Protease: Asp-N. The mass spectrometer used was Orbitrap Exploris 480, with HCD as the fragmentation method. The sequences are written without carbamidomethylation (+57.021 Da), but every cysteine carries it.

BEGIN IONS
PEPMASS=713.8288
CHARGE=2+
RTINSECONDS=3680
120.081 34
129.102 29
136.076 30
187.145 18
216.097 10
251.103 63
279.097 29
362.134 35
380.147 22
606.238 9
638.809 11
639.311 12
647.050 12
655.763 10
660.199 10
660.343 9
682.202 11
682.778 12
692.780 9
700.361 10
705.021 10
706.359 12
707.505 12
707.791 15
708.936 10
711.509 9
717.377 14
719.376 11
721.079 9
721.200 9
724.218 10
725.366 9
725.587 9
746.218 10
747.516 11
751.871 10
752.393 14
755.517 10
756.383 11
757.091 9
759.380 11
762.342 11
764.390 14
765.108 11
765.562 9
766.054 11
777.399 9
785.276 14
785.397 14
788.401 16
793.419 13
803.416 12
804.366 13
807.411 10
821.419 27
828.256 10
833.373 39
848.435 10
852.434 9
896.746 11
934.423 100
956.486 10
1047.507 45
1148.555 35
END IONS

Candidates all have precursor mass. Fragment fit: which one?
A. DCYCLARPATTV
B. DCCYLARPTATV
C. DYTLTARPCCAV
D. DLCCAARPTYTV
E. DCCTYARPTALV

Pick C, DYTLTARPCCAV. How many b and y ions does each candidate match? 0 for A, 0 for B, 9 for C, 0 for D and 0 for E.

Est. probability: 99%
Peak labels: 136.076 (immonium Y); 251.103 (a2); 279.097 (b2); 362.134 (b3-H2O); 380.147 (b3); 606.238 (y5); 762.342 (y6); 793.419 (a7); 821.419 (b7); 833.373 (y7); 934.423 (y8); 1047.507 (y9); 1148.555 (y10)